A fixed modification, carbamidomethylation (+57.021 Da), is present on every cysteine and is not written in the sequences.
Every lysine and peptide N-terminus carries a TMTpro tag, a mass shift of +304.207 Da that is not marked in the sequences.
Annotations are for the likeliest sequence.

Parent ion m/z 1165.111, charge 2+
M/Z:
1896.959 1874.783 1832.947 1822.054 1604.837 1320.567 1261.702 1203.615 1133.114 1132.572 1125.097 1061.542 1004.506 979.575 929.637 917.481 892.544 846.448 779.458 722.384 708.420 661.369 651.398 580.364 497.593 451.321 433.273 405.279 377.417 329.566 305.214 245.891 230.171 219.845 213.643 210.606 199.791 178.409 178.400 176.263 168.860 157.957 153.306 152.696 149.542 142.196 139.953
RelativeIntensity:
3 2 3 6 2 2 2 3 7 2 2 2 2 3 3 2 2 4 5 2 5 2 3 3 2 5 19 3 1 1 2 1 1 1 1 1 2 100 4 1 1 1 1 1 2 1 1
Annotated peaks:
ion	m/z
y1 +K	451.321
y2 +E	580.364
y3 +A	651.398
y4 +G	708.420
y5 +A	779.458
y6 +L	892.544
y7 +S	979.575
y17	1896.959
b1 +Q	433.273
b3 +PM	661.369
b5 +NA	846.448
b6 +A	917.481
b7 +S	1004.506
b8 +G	1061.542
b9 +A	1132.572
b10 +A	1203.615
y11-CH4SO	1261.702
y17-CH4SO	1832.947
a1	405.279
precursor-CH4SO++	1133.114
intact tag	305.214
Rank 1: QPMNAASGAAM[Oxidation]SLAGAEK (99%)
Modifications: oxidation on M11
Calculated mass: 2328.2063 Da
Matched intensity: 36%
Backbone bonds with an ion: 15 of 17
Source protein: Amino acid transporter heavy chain SLC3A2 (SLC3A2, P08195)
Precursor neutral mass: 2328.207 Da

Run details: The sample material stems from Homo sapiens. Experimental condition: strain: HCT116; material: cell lysate; extract: soluble fraction after 48-58 °C heat gradient; multiplexed treatments: water control, O-acetyl-ADP-ribose, ADP-ribose, nicotinamide, NAD, AMP (1 mM each). Protease for the digest: trypsin. Instrument used: Orbitrap Fusion Lumos. Fragmentation used: HCD.